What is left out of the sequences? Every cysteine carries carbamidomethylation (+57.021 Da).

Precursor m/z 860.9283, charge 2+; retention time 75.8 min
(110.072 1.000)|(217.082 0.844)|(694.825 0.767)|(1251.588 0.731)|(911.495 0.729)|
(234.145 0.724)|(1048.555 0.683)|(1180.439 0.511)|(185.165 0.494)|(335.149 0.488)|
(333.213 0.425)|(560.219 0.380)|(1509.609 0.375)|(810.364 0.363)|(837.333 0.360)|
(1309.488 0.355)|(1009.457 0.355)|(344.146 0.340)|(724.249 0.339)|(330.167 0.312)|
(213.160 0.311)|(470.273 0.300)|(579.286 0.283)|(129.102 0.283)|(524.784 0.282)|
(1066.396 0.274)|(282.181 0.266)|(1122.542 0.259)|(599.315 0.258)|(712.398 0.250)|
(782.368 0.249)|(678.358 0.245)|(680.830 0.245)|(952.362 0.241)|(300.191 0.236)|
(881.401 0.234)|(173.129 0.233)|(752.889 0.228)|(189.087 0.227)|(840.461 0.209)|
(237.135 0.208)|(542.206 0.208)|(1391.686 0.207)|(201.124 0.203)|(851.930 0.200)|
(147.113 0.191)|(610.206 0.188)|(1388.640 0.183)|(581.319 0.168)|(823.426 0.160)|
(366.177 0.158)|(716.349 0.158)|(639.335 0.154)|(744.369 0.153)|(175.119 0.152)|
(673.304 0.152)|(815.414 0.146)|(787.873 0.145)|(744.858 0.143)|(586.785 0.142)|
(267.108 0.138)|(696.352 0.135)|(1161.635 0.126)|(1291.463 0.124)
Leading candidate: SEIDDLHAQIEHVSK
Assignment confidence: high, 99%
Formula: C73H117N21O27
Error: -0.4 ppm
Residues whose order the peaks leave open: S1-E2
Assigned peaks: 110.072: imm. H, 217.082: b2, 694.825: b12 2+, 1251.588: b11, 911.495: y8, 234.145: y2, 1048.555: y9, 333.213: y3, 560.219: b5, 810.364: b7, 1009.457: b9, 344.146: internal-IDD, 330.167: b3, 470.273: y4, 129.102: y1-H2O, 524.784: y9 2+, 1122.542: b10, 599.315: y5, 712.398: y6, 782.368: a7, 881.401: b8, 752.889: y13 2+, 189.087: a2, 840.461: y7, 237.135: internal-HV, 542.206: b5-H2O, 1391.686: y12, 851.930: p-H2O 2+, 147.113: y1, 1388.640: b12, 581.319: y10 2+, 823.426: y7-NH3, 366.177: internal-DLH, 744.369: b13 2+, 673.304: b6, 787.873: b14 2+, 267.108: internal-EH, 696.352: y12 2+, 1161.635: y10

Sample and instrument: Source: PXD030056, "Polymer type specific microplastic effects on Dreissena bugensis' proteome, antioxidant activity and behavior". Sampled organism(s): Dreissena rostriformis bugensis. Digestion enzyme: trypsin. Instrument of acquisition: Q Exactive HF-X.